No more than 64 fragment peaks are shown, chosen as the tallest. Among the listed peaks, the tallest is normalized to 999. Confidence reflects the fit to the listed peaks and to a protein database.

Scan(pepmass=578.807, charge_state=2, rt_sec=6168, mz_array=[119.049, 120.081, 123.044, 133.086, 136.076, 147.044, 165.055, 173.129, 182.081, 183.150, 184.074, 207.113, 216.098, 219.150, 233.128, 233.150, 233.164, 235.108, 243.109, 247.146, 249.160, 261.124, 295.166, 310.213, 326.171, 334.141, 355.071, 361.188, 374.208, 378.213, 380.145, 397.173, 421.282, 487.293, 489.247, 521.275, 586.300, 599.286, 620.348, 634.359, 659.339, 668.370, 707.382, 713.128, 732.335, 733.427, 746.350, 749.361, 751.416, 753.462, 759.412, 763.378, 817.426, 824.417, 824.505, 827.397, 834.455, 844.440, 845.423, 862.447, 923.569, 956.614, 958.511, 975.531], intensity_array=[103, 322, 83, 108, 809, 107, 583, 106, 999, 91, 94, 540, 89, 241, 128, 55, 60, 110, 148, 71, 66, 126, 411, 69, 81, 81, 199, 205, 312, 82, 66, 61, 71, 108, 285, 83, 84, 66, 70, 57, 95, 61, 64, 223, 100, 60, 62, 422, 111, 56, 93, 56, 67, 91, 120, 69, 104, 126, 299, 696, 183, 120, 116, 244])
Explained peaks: 120.081 -> imm F, 136.076 -> imm Y, 182.081 -> y1, 219.150 -> a2, 233.128 -> int(PY-CO), 243.109 -> int(NQ), 247.146 -> b2, 261.124 -> int(PY), 295.166 -> y2, 361.188 -> b3, 374.208 -> int(PYL), 487.293 -> int(PYLL), 489.247 -> b4, 586.300 -> b5, 668.370 -> y5, 732.335 -> b6-NH3, 749.361 -> b6, 834.455 -> a7, 844.440 -> b7-H2O, 845.423 -> b7-NH3, 862.447 -> b7, 958.511 -> b8-NH3, 975.531 -> b8
Putative IDs:
1. FVNQPYLLY (99%)
Elemental formula: C58H81N11O14; Share of listed intensity explained: 58%; Bond coverage: 7 of 8; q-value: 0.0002; Species: Homo sapiens; Residues the ladder does not order: F1-V2

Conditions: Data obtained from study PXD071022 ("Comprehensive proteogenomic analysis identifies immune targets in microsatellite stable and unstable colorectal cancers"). Material from Homo sapiens was analysed. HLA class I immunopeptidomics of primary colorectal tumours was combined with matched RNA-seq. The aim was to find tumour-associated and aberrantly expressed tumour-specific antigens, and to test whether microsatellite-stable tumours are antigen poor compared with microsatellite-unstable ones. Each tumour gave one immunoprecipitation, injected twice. The sample: material: primary tumor tissue (colon); clinical group: gastrointestinal stromal tumor; extract: HLA class I peptides (W6/32 immunoprecipitation). The experiment did not involve protease digestion of the sample. Run on Orbitrap Ascend.